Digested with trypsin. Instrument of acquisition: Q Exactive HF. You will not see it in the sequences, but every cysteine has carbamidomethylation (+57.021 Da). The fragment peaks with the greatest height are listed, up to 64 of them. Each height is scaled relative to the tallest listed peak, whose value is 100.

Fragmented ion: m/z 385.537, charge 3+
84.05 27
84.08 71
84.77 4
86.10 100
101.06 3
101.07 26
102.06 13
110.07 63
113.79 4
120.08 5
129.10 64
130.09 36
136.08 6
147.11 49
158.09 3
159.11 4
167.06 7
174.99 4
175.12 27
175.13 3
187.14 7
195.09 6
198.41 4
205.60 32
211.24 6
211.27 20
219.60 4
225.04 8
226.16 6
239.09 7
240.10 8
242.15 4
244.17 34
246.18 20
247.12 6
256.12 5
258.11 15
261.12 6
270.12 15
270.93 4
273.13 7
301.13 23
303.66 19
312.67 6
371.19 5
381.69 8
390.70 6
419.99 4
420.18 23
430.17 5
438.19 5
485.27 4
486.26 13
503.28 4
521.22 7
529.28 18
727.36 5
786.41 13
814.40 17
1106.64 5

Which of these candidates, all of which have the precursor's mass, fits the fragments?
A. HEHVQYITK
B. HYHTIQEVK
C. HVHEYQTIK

B, namely HYHTIQEVK.

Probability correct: 0.99
Peak assignments:
| m/z | ion |
|---|---|
| 147.11 | y1 |
| 246.18 | y2 |
| 301.13 | b2 |
| 438.19 | b3 |
| 219.60 | b3++ |
| 270.12 | b4++ |
| 129.10 | y1-H2O |
| 130.09 | y1-NH3 |
| 485.27 | y4-H2O |
| 486.26 | y4-NH3 |
| 420.18 | b3-H2O |
| 521.22 | b4-H2O |
| 261.12 | b4-H2O++ |
| 381.69 | b6-H2O++ |
| 273.13 | a2 |
| 240.10 | int. QE-H2O |
| 242.15 | int. IQ |
| 258.11 | int. QE |
| 371.19 | int. IQE |
| 84.05 | immonium E-H2O |
| 84.08 | immonium K-NH3 |
| 86.10 | immonium L/I |
| 101.07 | immonium Q |
| 102.06 | immonium E |
| 110.07 | immonium H |
| 136.08 | immonium Y |